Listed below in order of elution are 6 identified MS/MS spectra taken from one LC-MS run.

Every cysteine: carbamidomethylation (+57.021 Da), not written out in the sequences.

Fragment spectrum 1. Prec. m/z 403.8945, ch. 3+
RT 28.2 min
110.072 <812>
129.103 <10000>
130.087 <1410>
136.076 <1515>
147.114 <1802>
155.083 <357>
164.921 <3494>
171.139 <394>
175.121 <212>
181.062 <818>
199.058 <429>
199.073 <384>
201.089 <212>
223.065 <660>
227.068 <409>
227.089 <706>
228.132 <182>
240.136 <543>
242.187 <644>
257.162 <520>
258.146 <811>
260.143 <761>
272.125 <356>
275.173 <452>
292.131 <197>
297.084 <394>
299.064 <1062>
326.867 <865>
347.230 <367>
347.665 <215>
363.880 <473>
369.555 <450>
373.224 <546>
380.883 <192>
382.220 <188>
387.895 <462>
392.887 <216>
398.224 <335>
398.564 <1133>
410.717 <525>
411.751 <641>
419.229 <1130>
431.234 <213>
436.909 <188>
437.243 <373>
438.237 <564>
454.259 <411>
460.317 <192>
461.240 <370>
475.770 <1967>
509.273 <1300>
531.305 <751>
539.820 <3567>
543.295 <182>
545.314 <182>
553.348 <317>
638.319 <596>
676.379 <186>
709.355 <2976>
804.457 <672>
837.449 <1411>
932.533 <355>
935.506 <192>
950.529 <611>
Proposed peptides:
1. MKLKAEAYQK (confidence 0.99)
Theoretical neutral mass: 1208.6587 Da | Residues the ladder does not order: none
Marked peaks: y1-H2O (129.103), y1-NH3 (130.087), immonium Y (136.076), y1 (147.114), internal AE (201.089), internal KL (242.187), y2-H2O (257.162), y2-NH3 (258.146), b2 (260.143), internal AEA (272.125), y2 (275.173), internal YQ (292.131), b3 (373.224), precursor-NH3(3+) (398.224), y7-NH3(2+) (410.717), y7(2+) (419.229), y3 (438.237), y8(2+) (475.770), y4 (509.273), y9-NH3(2+) (531.305), y9(2+) (539.820), y5 (638.319), y6 (709.355), y7 (837.449), y8-H2O (932.533), b8 (935.506), y8 (950.529)

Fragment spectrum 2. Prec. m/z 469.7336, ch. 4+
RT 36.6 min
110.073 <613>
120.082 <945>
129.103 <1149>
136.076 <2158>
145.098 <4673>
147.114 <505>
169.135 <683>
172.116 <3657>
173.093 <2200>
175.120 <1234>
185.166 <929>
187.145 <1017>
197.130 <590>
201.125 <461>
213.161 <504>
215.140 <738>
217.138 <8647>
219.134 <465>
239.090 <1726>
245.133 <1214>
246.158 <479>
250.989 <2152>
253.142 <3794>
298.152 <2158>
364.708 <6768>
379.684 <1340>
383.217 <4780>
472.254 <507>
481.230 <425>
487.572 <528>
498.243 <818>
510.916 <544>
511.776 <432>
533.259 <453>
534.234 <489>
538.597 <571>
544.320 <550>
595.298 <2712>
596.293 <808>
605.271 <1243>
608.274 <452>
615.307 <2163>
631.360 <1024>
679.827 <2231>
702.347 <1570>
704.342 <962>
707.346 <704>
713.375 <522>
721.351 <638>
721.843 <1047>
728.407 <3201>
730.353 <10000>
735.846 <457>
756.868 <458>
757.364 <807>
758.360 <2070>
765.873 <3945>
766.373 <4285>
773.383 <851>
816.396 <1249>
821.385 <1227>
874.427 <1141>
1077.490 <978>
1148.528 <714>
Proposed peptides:
1. MLTATESRLDYPDHAR (confidence 0.99)
Theoretical neutral mass: 1874.8945 Da | Residues the ladder does not order: M1-L2, S7-D10
Marked peaks: immonium H (110.073), immonium Y (136.076), internal TA-CO (145.098), internal TA (173.093), y1 (175.120), internal LT-CO (187.145), internal LT-H2O (197.130), internal LT (215.140), a2 (217.138), b2 (245.133), y2 (246.158), y5(2+) (298.152), y6(2+) (379.684), y3 (383.217), internal SRLD (472.254), y4 (498.243), y13(3+) (510.916), y5 (595.298), y10(2+) (615.307), y11(2+) (679.827), y12-H2O(2+) (721.351), y12-NH3(2+) (721.843), y12(2+) (730.353), y13-H2O(2+) (756.868), y13-NH3(2+) (757.364), y6 (758.360), y13(2+) (765.873), y13(2+)+i (766.373), y14(2+) (816.396)

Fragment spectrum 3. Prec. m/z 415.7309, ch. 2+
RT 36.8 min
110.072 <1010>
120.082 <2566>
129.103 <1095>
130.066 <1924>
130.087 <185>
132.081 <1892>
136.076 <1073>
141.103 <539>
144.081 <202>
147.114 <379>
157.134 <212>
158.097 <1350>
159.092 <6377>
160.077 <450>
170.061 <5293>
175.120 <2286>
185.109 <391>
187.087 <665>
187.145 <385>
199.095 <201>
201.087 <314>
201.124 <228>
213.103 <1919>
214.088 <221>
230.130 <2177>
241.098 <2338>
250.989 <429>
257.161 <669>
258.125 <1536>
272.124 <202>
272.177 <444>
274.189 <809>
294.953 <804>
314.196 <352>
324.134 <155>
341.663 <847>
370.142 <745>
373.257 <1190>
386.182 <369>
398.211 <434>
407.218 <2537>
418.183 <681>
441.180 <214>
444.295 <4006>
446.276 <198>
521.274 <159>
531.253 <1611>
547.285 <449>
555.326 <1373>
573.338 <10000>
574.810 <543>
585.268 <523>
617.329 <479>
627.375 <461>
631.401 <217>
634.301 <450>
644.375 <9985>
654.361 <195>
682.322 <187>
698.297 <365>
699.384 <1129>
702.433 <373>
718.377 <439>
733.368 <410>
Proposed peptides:
1. WAEAVVR (confidence 0.99)
Theoretical neutral mass: 829.4446 Da | Residues the ladder does not order: none
Marked peaks: immonium W (159.092), y1 (175.120), internal AE (201.087), a2 (230.130), y2-NH3 (257.161), b2 (258.125), internal AEA (272.124), y2 (274.189), y3 (373.257), precursor-NH3(2+) (407.218), y4 (444.295), y5-H2O (555.326), y5 (573.338), y6 (644.375)

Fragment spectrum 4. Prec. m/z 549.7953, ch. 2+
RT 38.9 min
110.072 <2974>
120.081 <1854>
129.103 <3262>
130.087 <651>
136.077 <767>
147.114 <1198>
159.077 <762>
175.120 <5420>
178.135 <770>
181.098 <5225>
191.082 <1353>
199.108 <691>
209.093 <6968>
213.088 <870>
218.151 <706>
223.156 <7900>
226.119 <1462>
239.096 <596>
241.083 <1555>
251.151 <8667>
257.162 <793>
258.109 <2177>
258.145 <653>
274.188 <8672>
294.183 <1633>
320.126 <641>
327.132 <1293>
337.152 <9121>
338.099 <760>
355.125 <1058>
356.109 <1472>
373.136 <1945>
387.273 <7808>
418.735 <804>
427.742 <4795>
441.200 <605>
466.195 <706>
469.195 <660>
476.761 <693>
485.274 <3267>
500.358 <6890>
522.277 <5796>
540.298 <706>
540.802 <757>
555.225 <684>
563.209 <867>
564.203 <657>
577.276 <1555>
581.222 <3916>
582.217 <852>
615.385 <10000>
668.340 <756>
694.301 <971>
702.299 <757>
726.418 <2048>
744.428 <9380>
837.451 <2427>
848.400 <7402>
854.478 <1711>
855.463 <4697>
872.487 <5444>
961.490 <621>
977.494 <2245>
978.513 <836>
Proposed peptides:
1. Q[Deamidated]PQEDLIVR (confidence 0.98)
Theoretical neutral mass: 1097.5717 Da | Residues the ladder does not order: none
Marked peaks: y1 (175.120), a2 (199.108), b2-H2O (209.093), internal PQ (226.119), y2-NH3 (257.162), internal QE (258.109), y2 (274.188), b3-H2O (337.152), internal QED-H2O (355.125), internal QED (373.136), y3 (387.273), y7-H2O(2+) (427.742), b4-H2O (466.195), y8-NH3(2+) (476.761), y8(2+) (485.274), y4 (500.358), b5-H2O (581.222), y5 (615.385), b6-H2O (694.301), y6-H2O (726.418), y6 (744.428), y7-H2O (854.478), y7-NH3 (855.463), y7 (872.487)

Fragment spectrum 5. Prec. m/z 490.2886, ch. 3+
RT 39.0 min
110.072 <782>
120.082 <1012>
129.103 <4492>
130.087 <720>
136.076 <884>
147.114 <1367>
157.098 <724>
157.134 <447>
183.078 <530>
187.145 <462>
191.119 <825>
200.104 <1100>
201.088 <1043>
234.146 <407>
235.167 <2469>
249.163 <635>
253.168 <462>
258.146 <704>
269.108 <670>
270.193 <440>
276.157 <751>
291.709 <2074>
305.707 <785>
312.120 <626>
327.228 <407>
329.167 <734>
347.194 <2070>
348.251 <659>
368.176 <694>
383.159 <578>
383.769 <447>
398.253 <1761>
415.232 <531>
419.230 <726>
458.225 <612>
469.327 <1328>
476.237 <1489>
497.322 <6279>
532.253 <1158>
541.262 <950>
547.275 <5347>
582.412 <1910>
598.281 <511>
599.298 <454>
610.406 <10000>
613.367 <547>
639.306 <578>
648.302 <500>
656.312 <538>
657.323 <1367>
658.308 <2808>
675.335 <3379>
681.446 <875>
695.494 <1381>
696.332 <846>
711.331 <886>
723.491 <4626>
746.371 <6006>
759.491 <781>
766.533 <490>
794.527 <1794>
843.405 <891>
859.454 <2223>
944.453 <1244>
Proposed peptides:
1. [Acetyl]-VKQVLLAQAEAEK (confidence 0.90)
Theoretical neutral mass: 1467.8297 Da | Residues the ladder does not order: V1-L5
Marked peaks: y1-H2O (129.103), y1-NH3 (130.087), y1 (147.114), y2-H2O (258.146), y2 (276.157), y6-H2O(2+) (329.167), y3 (347.194), y4-H2O (458.225), y4 (476.237), y5 (547.275), y6-H2O (657.323), y6-NH3 (658.308), y6 (675.335), y7 (746.371), y8 (859.454)

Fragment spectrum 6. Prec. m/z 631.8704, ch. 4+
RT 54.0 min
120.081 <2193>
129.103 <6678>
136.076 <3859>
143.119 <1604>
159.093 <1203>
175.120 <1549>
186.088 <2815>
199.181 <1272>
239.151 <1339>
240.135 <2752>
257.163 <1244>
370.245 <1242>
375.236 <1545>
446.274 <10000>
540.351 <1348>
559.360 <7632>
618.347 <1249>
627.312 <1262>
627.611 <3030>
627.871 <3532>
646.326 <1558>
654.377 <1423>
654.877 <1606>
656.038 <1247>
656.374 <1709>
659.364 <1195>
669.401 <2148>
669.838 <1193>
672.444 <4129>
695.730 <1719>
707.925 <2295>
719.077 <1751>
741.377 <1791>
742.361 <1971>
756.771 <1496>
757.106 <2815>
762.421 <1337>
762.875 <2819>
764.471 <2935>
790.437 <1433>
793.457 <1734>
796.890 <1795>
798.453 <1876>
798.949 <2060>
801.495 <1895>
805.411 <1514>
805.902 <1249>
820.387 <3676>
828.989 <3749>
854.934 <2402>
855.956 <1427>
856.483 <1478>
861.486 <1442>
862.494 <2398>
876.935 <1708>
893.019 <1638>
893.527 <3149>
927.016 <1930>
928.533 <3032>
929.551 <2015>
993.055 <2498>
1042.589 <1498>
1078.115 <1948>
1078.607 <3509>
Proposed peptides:
1. KQIAVEAQEILRTDKELIATVR (confidence 0.99)
Theoretical neutral mass: 2523.4384 Da | Residues the ladder does not order: K1-Q2, L11-D14, T20-V21
Marked peaks: y1 (175.120), b2-H2O (239.151), b2-NH3 (240.135), b2 (257.163), b3 (370.245), y3 (375.236), y4 (446.274), b5 (540.351), y5 (559.360), b16(3+) (618.347), precursor-NH3(4+) (627.611), b17(3+) (656.038), b17(3+)+i (656.374), b6 (669.401), y6 (672.444), y12(2+) (707.925), y19(3+) (719.077), y20(3+) (756.771), y20(3+)+i (757.106), y13(2+) (764.471), b14(2+) (798.453), b14(2+)+i (798.949), y7 (801.495), y14(2+) (828.989), b15(2+) (862.494), y15(2+) (893.019), y15(2+)+i (893.527), b16(2+) (927.016), y16(2+) (928.533), y17(2+) (993.055), y18(2+) (1042.589), y19(2+) (1078.115)

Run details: This sample is of Homo sapiens origin. The protease used was trypsin. For these spectra the fragmentation method was HCD.